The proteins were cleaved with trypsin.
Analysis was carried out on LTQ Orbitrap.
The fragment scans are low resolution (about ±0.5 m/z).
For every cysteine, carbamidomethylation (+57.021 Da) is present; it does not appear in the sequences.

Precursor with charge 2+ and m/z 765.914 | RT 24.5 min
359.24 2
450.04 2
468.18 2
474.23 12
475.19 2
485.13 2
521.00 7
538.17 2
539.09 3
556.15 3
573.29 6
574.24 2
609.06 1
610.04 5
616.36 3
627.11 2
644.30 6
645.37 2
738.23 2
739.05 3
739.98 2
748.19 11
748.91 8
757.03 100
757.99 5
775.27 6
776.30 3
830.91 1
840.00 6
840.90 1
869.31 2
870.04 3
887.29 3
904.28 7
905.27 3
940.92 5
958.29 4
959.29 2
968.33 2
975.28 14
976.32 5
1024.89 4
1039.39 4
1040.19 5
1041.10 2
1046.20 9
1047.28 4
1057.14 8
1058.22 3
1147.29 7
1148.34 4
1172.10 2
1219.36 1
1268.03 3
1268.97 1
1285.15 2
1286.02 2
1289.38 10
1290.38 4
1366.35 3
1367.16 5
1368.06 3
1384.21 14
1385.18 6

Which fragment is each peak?
359.24: y3; 468.18: b5-NH3; 474.23: y4; 475.19: y4 isotope; 485.13: b5; 538.17: b6-H2O; 539.09: b6-NH3; 573.29: y5; 574.24: y5 isotope; 644.30: y6; 645.37: y6 isotope; 738.23: b8-H2O; 739.05: b8-NH3; 739.98: b8-NH3 isotope; 757.03: p-H2O++; 775.27: y7; 776.30: y7 isotope; 904.28: y8; 905.27: y8 isotope; 975.28: y9; 976.32: y9 isotope; 1039.39: b11-H2O; 1040.19: b11-NH3; 1041.10: b11-NH3 isotope; 1046.20: y10; 1047.28: y10 isotope; 1057.14: b11; 1058.22: b11 isotope; 1147.29: y11; 1148.34: y11 isotope; 1289.38: y13; 1290.38: y13 isotope

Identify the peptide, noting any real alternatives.
QIAATAAEMAVDLVK
Confidence: 99%

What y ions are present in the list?
y3, y4, y5, y6, y7, y8, y9, y10, y11 and y13.

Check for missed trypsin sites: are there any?
The peptide contains none.

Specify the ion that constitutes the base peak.
m/z 757.03 is due to p-H2O++, that is, the whole peptide after loss of water.